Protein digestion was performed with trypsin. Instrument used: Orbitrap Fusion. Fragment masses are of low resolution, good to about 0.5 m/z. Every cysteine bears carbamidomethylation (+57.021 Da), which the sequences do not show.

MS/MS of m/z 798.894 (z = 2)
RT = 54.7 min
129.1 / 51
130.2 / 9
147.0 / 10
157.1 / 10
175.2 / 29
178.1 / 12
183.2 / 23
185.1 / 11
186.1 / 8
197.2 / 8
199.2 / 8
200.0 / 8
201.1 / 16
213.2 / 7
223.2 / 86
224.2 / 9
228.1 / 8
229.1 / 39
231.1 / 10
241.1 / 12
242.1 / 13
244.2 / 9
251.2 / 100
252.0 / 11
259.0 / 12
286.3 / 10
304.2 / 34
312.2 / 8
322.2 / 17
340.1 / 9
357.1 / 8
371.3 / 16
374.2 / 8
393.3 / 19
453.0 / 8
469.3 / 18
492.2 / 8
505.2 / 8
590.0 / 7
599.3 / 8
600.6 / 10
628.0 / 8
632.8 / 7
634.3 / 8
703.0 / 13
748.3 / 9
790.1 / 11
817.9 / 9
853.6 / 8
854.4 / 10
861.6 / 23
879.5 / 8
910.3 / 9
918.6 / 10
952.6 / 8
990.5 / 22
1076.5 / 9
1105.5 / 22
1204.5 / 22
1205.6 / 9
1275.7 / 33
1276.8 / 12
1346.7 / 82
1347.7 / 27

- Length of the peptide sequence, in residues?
  The peptide has 14 residues.

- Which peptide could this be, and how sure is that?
  HLAAVDELNEMAQR
ID confidence: almost certain

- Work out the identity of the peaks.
  175.2 y(1), 374.2 y(3), 505.2 y(4), 634.3 y(5), 748.3 y(6), 861.6 y(7), 990.5 y(8), 1105.5 y(9), 1204.5 y(10), 1275.7 y(11), 1346.7 y(12), 251.2 b(2), 322.2 b(3), 393.3 b(4), 492.2 b(5), 157.1 y(1)-18, 286.3 y(2)-17, 357.1 y(3)-17, 304.2 b(3)-18, 223.2 a(2), 790.1 precursor-18^2, 1276.8 y(11) isotope, 1347.7 y(12) isotope

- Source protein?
  Nuclease (MSMEI_0363, I7G300), residues 905 to 918.

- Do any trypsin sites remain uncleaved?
  No site was missed.

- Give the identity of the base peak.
  At m/z 251.2 the ion is b(2), which denotes the first 2 residues (HL), charge 1+.